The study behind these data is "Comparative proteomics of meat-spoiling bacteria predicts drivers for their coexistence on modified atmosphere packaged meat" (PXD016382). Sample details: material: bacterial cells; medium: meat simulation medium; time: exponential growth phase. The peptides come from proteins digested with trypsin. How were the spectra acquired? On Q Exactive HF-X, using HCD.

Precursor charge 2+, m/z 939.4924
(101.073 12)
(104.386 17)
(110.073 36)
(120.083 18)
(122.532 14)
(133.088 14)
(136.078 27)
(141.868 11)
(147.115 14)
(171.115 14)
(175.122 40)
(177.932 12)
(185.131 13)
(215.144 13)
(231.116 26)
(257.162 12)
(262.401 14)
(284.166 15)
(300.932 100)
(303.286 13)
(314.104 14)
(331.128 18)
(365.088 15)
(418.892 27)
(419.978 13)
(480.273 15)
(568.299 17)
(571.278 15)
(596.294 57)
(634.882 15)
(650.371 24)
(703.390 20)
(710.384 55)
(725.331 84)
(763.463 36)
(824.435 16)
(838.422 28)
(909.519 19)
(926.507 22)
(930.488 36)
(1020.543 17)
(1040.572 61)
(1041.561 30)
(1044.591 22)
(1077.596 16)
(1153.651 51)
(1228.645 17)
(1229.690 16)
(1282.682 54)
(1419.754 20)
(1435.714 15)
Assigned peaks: immonium H 110.073, immonium F 120.083, immonium Y 136.078, internal GL 171.115, y1 175.122, internal IA 185.131, b2 231.116, y2-NH3 257.162, a5 568.299, b5 596.294, y6 650.371, y12++ 710.384, b6 725.331, y7 763.463, y14++ 824.435, b7 838.422, y8 926.507, precursor-H2O++ 930.488, y9 1040.572, y10 1153.651, y11 1282.682, y12 1419.754
Plausible peptides:
#1 (+26.02)-FGLDHEINYIAASFVR - 80%